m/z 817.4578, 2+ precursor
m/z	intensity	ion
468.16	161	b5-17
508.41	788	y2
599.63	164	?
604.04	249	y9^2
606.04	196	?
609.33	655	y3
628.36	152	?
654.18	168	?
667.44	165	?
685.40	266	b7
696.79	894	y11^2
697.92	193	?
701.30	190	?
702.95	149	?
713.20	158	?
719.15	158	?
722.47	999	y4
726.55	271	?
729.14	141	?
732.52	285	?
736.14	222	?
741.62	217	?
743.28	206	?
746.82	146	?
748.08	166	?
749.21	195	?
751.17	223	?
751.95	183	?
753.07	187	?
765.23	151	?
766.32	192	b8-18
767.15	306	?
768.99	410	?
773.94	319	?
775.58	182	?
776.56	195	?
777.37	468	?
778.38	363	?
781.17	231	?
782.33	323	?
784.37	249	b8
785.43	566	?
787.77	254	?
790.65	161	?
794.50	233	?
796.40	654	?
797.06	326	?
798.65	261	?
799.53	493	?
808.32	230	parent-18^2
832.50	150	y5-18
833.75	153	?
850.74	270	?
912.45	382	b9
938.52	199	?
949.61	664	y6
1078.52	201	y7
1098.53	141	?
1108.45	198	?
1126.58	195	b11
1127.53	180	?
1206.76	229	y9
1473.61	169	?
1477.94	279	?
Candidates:
* LQGEGAEVQLTGK[TMTpro]: high
Monoisotopic mass: 1632.9007 Da
Backbone bonds with an ion: 8 of 12
From protein: Serine dehydratase-like (SDSL, Q96GA7)
Order not shown by the fragments: L1-Q2, G3-E4, G5-A6, G12-K13

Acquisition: Species sampled: Homo sapiens. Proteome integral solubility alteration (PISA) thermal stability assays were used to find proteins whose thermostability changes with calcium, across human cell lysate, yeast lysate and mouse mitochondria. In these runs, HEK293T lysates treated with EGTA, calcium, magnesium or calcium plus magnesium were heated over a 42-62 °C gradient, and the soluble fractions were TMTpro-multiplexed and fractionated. Sample conditions: strain: HEK293T; material: cell lysate, soluble fraction after heating; treatment: thermal gradient 42-62 °C (PISA); fraction: 3. Digested with trypsin. Mass spectrometer: Orbitrap Eclipse. Fragmentation method: CID. Fragment tolerance: 0.5 m/z.